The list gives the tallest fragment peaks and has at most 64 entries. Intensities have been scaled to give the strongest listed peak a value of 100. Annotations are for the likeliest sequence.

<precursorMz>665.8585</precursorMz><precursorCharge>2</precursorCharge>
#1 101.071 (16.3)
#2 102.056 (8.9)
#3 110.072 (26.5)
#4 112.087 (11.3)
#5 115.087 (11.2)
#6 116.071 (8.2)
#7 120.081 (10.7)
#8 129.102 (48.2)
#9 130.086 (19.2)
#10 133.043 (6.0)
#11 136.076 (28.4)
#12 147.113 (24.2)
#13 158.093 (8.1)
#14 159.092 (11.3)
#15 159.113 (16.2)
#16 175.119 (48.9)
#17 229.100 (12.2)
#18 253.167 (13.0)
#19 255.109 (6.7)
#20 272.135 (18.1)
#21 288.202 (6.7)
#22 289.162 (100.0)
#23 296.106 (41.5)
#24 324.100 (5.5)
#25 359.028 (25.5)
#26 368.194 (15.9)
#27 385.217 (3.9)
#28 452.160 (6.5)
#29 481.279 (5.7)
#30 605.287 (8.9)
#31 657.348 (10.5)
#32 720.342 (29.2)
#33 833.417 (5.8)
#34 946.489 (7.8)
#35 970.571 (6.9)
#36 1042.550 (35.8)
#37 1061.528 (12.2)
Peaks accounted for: 175.119 y1; 289.162 y2; 833.417 y7; 946.489 y8; 1061.528 y9; 385.217 b3; 1042.550 b9; 158.093 y1-NH3; 272.135 y2-NH3; 253.167 b2-NH3; 368.194 b3-NH3; 481.279 b4-NH3; 657.348 precursor-NH3²⁺; 101.071 imm(Q); 112.087 imm(R-NH3)
Match: IRDLLTQSDNR (prob. 99%)
Error: +1.8 ppm
Precursor neutral mass: 1329.702 Da
Residues the ladder does not order: I1-R2, L5-D9

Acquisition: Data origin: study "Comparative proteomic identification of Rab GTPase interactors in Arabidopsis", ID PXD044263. Organism of origin: Arabidopsis thaliana. Sample conditions: strain: Col-0; material: roots; treatment: naphthyl acetic acid; dose: 5 µM; time: 3 days after treatment (17 days growth); medium: 0.3x Murashige and Skoog, 1% sucrose, liquid; extract: anti-GFP co-immunoprecipitation of crosslinked microsomes. Proteolysis was carried out with trypsin. The experiment used Q Exactive as its mass spectrometer.